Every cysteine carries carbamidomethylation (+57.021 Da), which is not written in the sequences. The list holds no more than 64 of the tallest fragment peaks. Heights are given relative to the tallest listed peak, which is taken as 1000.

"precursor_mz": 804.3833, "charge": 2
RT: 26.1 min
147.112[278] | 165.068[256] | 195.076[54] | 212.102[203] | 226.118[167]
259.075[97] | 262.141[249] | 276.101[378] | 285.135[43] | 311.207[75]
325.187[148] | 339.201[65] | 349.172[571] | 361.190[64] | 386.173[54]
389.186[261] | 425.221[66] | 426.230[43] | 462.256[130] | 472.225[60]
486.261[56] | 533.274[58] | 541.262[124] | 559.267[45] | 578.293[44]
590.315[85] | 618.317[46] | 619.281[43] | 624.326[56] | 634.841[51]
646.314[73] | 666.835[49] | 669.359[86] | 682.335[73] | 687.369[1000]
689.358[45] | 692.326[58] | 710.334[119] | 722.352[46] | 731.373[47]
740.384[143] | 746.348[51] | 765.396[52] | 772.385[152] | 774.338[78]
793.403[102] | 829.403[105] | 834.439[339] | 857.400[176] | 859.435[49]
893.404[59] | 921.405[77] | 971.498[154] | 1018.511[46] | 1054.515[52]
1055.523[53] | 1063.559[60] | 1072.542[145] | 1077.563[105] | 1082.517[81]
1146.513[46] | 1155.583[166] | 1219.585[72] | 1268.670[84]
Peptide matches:
#1 M[Oxidation]QIM[Oxidation]THFPGAISDK, probability 99%
Modified residues: oxidation on M1 and oxidation on M4; Error: +2.3 ppm; Matched intensity: 75%; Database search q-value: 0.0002; Taxon: Mus musculus; Neutral mass: 1606.752 Da; Order not shown by the fragments: M1-Q2, G9-A10
Fragment annotation:
| m/z | ion |
|---|---|
| 147.112 | y1 |
| 212.102 | b2-CH4SO |
| 226.118 | int(PGA) |
| 259.075 | b2-NH3 |
| 262.141 | y2 |
| 276.101 | b2 |
| 285.135 | int(HF) |
| 325.187 | b3-CH4SO |
| 339.201 | int(PGAI) |
| 349.172 | y3 |
| 361.190 | a3 |
| 389.186 | b3 |
| 462.256 | y4 |
| 472.225 | b4-CH4SO |
| 541.262 | int(PGAISD) |
| 590.315 | y6 |
| 634.841 | y12-CH4SO 2+ |
| 666.835 | y12 2+ |
| 669.359 | y7-H2O |
| 687.369 | y7 |
| 710.334 | b6-CH4SO |
| 722.352 | y13-NH3 2+ |
| 772.385 | precursor-CH4SO 2+ |
| 774.338 | b6 |
| 834.439 | y8 |
| 857.400 | b7-CH4SO |
| 893.404 | a7 |
| 921.405 | b7 |
| 971.498 | y9 |
| 1055.523 | y10-NH3 |
| 1072.542 | y10 |
| 1082.517 | b10-CH4SO |
| 1146.513 | b10 |
| 1155.583 | y11-CH4SO |
| 1219.585 | y11 |
| 1268.670 | y12-CH4SO |

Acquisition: Sample: Mus musculus. Conditions of this sample: material: cerebral cortex; treatment: naive (no nerve injury); fraction: 5. The digestion used trypsin. Instrument = Orbitrap Fusion; fragmentation = HCD.